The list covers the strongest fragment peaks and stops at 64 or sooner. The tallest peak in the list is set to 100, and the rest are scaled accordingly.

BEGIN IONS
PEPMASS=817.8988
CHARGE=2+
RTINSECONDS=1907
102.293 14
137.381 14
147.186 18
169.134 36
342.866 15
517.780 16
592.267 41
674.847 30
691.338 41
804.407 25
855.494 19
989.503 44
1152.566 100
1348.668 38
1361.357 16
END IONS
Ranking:
1) YGYVYVAQVAMGADK | strong
Modified residues: none; Chemical formula: C75H111N17O22S; Theoretical neutral mass: 1633.7810 Da; Precursor error: +1.2 ppm; Protein's organism: Eubacterium maltosivorans; Order not fixed by the main ion series: Y1-V4, V6-Q8, A10-K15
Matched peaks: 592.267 (y(6)), 691.338 (y(7)), 989.503 (y(10)), 1152.566 (y(11))

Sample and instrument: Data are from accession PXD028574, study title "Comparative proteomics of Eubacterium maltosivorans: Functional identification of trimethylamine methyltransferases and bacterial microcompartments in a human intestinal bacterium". The specimen is from Eubacterium maltosivorans. Eubacterium maltosivorans, a human gut bacterium, was grown on different quaternary amines (carnitine, choline, betaine) and a further condition to identify proteins such as trimethylamine methyltransferases and bacterial microcompartment proteins involved in their degradation. Each condition was done in two biological replicates and analysed by shotgun proteomics. The sample: material: cells; medium: basal medium with 2.5 g/L peptone and 2.5 g/L yeast extract; treatment: betaine; dose: 20 mM; time: late exponential phase. The peptides come from proteins digested with trypsin. The instrument was Orbitrap Exploris 480, and the fragmentation method was HCD.